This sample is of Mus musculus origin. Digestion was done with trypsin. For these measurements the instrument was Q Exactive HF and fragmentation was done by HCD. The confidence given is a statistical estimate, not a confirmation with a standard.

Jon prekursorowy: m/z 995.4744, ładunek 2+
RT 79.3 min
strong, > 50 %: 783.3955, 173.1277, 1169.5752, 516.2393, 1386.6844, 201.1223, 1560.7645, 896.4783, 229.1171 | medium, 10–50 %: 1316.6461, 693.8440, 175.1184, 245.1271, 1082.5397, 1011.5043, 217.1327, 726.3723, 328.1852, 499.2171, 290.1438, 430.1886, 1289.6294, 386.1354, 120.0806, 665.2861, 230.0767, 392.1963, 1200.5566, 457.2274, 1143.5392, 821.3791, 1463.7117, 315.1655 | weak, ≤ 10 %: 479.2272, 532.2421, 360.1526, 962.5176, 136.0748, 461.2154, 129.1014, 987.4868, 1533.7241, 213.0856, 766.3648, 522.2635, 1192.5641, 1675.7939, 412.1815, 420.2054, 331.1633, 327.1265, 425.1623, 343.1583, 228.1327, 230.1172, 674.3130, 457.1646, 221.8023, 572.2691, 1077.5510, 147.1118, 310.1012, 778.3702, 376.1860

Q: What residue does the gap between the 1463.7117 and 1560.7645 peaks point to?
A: Gap 97.0528: proline (P), residue mass 97.0528.

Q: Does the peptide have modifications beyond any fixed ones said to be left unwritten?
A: Nope.

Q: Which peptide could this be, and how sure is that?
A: SLNDPFFSADIGPLPEDR (confident)

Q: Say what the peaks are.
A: immonium F = 120.08 | a2 = 173.13 | y1 = 175.12 | b2 = 201.12 | internal-DP = 213.09 | internal-PF-CO = 217.13 | internal-LN = 228.13 | internal-DI = 229.12 | internal-ND = 230.08 | internal-PF = 245.13 | y2 = 290.14 | b3 = 315.17 | internal-NDP = 327.13 | internal-LND = 343.16 | internal-DPF = 360.15 | internal-PFF = 392.20 | b4-H2O = 412.18 | b4 = 430.19 | internal-PFFS = 479.23 | y4-NH3 = 499.22 | y4 = 516.24 | internal-PFFSAD = 665.29 | b6 = 674.31 | y6 = 726.37 | y7-NH3 = 766.36 | y7 = 783.40 | b7 = 821.38 | y8 = 896.48 | y9 = 1011.50 | y10 = 1082.54 | y11 = 1169.58 | y12 = 1316.65 | y13 = 1463.71 | y14 = 1560.76 | y15 = 1675.79

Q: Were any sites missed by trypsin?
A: Missed cleavages: none.